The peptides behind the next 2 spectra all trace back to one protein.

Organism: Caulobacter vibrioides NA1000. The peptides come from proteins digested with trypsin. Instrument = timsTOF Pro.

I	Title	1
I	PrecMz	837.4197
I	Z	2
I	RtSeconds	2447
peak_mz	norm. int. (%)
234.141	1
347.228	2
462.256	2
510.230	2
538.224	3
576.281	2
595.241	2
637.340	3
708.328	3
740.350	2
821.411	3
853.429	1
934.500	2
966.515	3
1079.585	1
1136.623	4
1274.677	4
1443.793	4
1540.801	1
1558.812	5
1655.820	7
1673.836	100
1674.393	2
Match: DN[Deamidated]GLHGLIIYDDLSK
Certainty: confident
Fragment matches: 1673.836 (parent) | 1558.812 (y14) | 1443.793 (y13) | 1136.623 (y10) | 637.340 (y11++) | 708.328 (b7) | 538.224 (b5) | 821.411 (b8) | 966.515 (y8) | 510.230 (a5) | 934.500 (b9) | 595.241 (b6) | 462.256 (y4) | 740.350 (y6) | 347.228 (y3) | 853.429 (y7) | 234.141 (y2) | 1540.801 (y14-H2O) | 1079.585 (y9)

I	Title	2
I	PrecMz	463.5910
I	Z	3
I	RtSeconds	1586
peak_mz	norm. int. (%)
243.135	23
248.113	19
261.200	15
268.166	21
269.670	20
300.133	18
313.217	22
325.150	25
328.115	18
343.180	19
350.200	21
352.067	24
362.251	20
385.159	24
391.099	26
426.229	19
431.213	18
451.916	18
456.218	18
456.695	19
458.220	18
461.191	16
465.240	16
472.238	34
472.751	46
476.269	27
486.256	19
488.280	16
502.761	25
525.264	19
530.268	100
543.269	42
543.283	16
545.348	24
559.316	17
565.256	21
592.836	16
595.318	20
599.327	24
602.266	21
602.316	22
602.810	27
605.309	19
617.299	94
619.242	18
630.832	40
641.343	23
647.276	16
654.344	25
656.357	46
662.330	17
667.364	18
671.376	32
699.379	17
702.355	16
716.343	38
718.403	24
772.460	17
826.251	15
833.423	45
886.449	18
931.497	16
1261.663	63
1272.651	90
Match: KALDKDLEN[Deamidated]TLK
Certainty: fairly confident
Fragment matches: 530.268 (y9-NH3++) | 472.751 (y8-NH3++) | 833.423 (y7) | 630.832 (y11++) | 472.238 (LDKD internal) | 671.376 (b6) | 476.269 (y4) | 654.344 (b6-NH3) | 718.403 (y6) | 595.318 (y10++) | 269.670 (b5-H2O++) | 486.256 (KDLE internal) | 605.309 (y5)

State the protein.
ATP synthase subunit alpha (atpA, B8H5I2).

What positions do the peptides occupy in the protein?
DNGLHGLIIYDDLSK (260-274), KALDKDLENTLK (488-499).

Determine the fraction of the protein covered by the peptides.
They cover 5% of the protein, 27 of its 510 residues.